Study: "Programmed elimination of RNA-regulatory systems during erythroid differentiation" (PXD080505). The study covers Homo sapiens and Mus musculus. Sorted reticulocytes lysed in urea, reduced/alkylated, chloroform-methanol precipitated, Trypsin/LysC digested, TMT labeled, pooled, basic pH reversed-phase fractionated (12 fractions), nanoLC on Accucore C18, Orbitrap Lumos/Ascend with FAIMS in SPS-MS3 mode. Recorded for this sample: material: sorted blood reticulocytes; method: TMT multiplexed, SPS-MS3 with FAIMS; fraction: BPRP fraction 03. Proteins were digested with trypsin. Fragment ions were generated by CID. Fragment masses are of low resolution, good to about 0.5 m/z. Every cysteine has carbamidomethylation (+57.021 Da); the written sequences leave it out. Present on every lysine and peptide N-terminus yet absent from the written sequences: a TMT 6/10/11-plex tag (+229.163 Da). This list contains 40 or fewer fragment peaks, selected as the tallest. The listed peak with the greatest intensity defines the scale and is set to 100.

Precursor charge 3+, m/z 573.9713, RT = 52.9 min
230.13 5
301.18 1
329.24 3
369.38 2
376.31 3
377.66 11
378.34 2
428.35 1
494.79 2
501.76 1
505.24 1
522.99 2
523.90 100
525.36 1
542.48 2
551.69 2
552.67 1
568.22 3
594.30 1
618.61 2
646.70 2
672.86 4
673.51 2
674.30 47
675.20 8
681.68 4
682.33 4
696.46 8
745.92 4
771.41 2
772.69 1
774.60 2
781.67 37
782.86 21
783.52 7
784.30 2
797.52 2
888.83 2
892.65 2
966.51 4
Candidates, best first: no reliable match
Neutral mass: 1718.892 Da